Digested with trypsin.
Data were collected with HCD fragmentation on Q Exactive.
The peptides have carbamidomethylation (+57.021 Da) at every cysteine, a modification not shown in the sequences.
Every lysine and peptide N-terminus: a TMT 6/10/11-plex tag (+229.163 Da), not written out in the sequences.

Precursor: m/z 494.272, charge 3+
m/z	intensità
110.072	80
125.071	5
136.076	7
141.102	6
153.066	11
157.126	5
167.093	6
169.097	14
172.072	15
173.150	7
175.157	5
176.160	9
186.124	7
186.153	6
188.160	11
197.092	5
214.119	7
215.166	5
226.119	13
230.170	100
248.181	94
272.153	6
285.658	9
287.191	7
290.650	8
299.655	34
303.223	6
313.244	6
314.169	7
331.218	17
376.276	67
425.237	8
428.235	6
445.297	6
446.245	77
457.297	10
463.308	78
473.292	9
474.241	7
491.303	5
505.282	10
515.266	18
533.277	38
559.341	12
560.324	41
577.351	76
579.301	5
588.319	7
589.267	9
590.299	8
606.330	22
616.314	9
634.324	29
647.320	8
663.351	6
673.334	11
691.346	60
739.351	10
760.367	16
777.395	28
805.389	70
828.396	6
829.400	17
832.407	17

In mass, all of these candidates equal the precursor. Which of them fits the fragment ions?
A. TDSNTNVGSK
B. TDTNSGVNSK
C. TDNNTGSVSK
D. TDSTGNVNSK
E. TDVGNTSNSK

The peptide is TDSTGNVNSK (D).

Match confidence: 99%
Fragment assignments: {"internal GN": 172.07, "internal NV-CO": 186.12, "internal NV": 214.12, "cleaved tag": 230.17, "a1": 303.22, "b1": 331.22, "y1": 376.28, "b2-H2O": 428.24, "y2-H2O": 445.30, "b2": 446.25, "y2": 463.31, "a3": 505.28, "b3-H2O": 515.27, "b3": 533.28, "y3-H2O": 559.34, "y3-NH3": 560.32, "y3": 577.35, "a4": 606.33, "b4-H2O": 616.31, "b4": 634.32, "a5": 663.35, "b5-H2O": 673.33, "b5": 691.35, "a6": 777.40, "b6": 805.39}